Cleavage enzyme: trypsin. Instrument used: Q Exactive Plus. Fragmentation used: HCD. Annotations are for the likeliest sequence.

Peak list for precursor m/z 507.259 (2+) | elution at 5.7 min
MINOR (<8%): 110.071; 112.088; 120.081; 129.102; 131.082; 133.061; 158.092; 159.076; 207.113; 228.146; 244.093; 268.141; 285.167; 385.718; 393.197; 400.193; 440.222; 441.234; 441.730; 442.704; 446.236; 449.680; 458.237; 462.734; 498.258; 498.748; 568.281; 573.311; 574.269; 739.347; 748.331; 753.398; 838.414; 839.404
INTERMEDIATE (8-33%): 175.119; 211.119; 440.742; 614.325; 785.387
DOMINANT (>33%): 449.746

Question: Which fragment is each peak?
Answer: 175.119 [y1] | 446.236 [y4] | 614.325 [y6] | 385.718 [y7^2+] | 449.746 [y8^2+] | 244.093 [b2] | 400.193 [b3] | 568.281 [b5] | 839.404 [b8] | 158.092 [y1-NH3] | 753.398 [y7-NH3] | 440.742 [y8-H2O^2+] | 441.234 [y8-NH3^2+] | 498.258 [precursor-H2O^2+] | 498.748 [precursor-NH3^2+] | 285.167 [internal QR] | 112.088 [imm R-NH3]

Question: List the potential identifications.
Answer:
1. DQRPAPSSR: 99%

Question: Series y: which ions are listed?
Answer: y1, y4, y6, y7 and y8.

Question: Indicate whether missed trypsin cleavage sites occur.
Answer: Missed sites: 0.